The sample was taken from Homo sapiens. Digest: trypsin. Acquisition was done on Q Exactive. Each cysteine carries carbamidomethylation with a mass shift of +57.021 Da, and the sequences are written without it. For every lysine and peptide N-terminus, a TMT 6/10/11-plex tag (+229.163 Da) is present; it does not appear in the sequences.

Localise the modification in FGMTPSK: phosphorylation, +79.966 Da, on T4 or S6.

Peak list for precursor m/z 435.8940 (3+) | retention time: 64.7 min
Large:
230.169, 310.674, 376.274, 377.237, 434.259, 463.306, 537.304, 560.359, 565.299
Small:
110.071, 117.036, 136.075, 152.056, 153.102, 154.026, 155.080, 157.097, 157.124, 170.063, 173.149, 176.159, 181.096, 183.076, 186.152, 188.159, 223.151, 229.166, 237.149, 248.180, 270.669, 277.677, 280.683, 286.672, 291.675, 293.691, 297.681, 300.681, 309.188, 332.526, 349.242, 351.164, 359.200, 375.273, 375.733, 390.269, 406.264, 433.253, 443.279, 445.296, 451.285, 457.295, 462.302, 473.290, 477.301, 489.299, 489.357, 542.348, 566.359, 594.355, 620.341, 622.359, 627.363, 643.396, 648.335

Looking at y3++ at 280.683, y2 at 463.306 and y3 at 560.359, the match is with T4, not with S6. Site assignment: T4 (FGMT[Phospho]PSK).

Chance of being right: 0.99
Fragment ions: y2-H2O++ at 223.151, tag ion at 230.169, y3++ at 280.683, a1 at 349.242, y1 at 376.274, b1 at 377.237, a2 at 406.264, b2 at 434.259, y2-H2O at 445.296, y2 at 463.306, a3 at 537.304, y3-H2O at 542.348, y3 at 560.359, b3 at 565.299, y4-H3PO4 at 643.396, b4-H3PO4 at 648.335